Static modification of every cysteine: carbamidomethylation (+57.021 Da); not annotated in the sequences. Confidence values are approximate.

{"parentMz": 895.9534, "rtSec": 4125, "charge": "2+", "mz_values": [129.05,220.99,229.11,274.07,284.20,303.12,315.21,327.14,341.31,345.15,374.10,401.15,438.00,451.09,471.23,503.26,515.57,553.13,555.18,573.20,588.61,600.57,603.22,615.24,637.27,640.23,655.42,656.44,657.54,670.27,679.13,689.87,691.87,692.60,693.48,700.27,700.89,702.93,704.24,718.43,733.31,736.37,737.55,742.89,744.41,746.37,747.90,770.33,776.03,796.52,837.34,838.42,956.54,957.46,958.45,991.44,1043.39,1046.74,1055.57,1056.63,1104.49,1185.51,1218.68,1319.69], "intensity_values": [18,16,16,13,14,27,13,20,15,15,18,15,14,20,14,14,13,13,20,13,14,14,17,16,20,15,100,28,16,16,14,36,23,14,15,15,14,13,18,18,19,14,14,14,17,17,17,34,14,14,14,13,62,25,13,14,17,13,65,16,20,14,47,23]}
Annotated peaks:
655.42  y7
1055.57  y10
956.54  y9
1218.68  y11
770.33  y8
656.44  y7 13C
957.46  y9 13C
1319.69  y12
555.18  b6-H2O
374.10  y4
129.05  y1-H2O
1056.63  y10 13C
401.15  b4
736.37  b7
573.20  b6
Candidates, best first: {"GDIDATYVWDPALGVAK": "near certain"}
Chemical formula: C82H123N19O26
Calculated mass: 1789.8887 Da

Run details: The enzyme used for digestion was trypsin. Precursors were fragmented using HCD; instrument: Orbitrap Fusion. Low-resolution MS/MS; allow 0.5 m/z on fragment masses.